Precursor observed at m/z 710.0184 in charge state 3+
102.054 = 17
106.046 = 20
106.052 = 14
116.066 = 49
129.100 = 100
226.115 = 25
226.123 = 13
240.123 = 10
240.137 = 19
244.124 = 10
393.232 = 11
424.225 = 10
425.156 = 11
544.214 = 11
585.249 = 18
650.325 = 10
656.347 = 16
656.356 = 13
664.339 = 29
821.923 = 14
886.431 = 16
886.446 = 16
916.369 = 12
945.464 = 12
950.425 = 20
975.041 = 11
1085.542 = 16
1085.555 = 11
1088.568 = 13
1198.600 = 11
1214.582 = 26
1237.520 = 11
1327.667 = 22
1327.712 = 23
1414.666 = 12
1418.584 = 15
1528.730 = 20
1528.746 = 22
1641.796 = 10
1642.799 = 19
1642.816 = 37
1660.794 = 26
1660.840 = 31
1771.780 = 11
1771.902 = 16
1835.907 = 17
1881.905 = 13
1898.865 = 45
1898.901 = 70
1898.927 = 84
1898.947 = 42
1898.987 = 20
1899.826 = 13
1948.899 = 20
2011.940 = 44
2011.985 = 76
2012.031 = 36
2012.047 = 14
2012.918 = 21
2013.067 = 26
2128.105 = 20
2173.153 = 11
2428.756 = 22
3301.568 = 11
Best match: KPVM(+15.99)DDQRDLISNNEQLP
Estimated confidence: 90%
Chemical formula: C88H146N26O33S
Calculated mass: 2127.0266 Da
Error: +3.2 ppm
Bond coverage: 8 of 17
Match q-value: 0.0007
Organism: Homo sapiens
Residues the ladder does not order: K1-L10
Fragment matches:
- 116.066: y1
- 1214.582: b10
- 1327.667: b11
- 664.339: b11++
- 1414.666: b12
- 1528.746: b13
- 1642.799: b14
- 821.923: b14++
- 1771.780: b15
- 886.431: b15++
- 1899.826: b16
- 950.425: b16++
- 2012.918: b17
- 1835.907: b16-CH4SO
- 1881.905: b16-H2O
- 102.054: immonium E

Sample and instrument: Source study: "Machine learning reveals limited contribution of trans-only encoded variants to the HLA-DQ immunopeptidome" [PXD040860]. The sample was obtained from Homo sapiens. Sample conditions: run type: fraction series; strain: IHW09031; material: HLA-homozygous B lymphoblastoid cells; medium: RPMI with 15% fetal bovine serum and sodium pyruvate; extract: HLA-DQ-bound peptides (SPVL3 antibody affinity eluate); fraction: RP-HPLC fraction 20. Enzyme: none (no digestion step). Mass spectrometer: TripleTOF 5600.